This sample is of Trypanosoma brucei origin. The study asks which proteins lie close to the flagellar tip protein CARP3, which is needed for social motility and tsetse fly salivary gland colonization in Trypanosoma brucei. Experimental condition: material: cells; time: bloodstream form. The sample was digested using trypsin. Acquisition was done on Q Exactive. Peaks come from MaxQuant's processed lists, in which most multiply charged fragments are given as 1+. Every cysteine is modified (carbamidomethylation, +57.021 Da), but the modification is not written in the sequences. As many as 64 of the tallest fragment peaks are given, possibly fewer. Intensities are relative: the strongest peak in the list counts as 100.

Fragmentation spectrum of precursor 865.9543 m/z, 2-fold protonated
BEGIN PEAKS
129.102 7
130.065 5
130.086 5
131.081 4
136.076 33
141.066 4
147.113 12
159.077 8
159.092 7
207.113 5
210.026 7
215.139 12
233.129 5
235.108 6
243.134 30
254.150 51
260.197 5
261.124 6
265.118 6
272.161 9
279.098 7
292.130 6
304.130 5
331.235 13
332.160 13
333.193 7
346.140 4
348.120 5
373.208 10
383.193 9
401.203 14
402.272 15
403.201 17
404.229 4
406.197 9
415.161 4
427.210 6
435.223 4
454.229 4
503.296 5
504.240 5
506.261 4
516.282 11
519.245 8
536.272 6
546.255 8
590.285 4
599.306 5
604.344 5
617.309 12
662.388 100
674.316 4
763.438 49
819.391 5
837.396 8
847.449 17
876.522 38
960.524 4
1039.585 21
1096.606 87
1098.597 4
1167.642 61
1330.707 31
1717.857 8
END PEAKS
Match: GTLEYAGYLTPYAALK 0.99
Molecular formula: C82H123N17O24; Monoisotopic mass: 1729.8927 Da; Precursor error: +0.8 ppm; Explained intensity: 81%; Cleavages seen: 13 of 15; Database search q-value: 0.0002; Neutral mass: 1729.894 Da; Order not fixed by the main ion series: G1-T2, P11-Y12
Identified fragments: y1 +K 147.11; y2 +L 260.20; y3 +A 331.24; y4 +A 402.27; y6 +PY 662.39; y7 +T 763.44; y8 +L 876.52; y9 +Y 1039.59; y10 +G 1096.61; y11 +A 1167.64; y12 +Y 1330.71; b2 +GT 159.08; b3 +L 272.16; b4 +E 401.20; y1-18 129.10; y1-17 130.09; b2-18 141.07; b3-18 254.15; b4-18 383.19; b5-18 546.26; b7-18 674.32; a2 131.08; a4 373.21; int YA-28 207.11; int TL 215.14; int PY-28 233.13; int YA 235.11; int LE 243.13; int PY 261.12; int YAG 292.13; int PYA 332.16; int PYAA 403.20; int LEY 406.20; int GYLT 435.22; int PYAAL 516.28; Imm-Y 136.08